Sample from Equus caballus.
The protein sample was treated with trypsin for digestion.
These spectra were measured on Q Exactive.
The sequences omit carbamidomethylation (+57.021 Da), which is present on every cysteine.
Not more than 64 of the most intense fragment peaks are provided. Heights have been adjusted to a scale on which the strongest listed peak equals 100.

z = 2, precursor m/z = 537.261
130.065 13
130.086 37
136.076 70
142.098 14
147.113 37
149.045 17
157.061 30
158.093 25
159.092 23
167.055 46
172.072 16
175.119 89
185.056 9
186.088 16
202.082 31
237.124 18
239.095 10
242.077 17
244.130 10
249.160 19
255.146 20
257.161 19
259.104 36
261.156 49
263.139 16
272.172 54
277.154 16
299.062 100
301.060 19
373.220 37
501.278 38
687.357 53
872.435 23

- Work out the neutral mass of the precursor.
  1072.507 Da; that is (m/z − 1.00728) times 2.

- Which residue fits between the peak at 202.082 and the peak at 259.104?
  That is a gap of 57.022, so it matches glycine (G) (residue mass 57.021).

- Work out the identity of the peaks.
  158.093 y1-NH3 | 159.092 immonium W | 172.072 int. NG | 175.119 y1 | 185.056 b2-NH3 | 186.088 int. GQ | 202.082 b2 | 242.077 b3-NH3 | 255.146 y2-NH3 | 259.104 b3 | 272.172 y2 | 373.220 y3 | 501.278 y4 | 687.357 y5 | 872.435 y7

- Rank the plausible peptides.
  SNGQWQTPR - 99%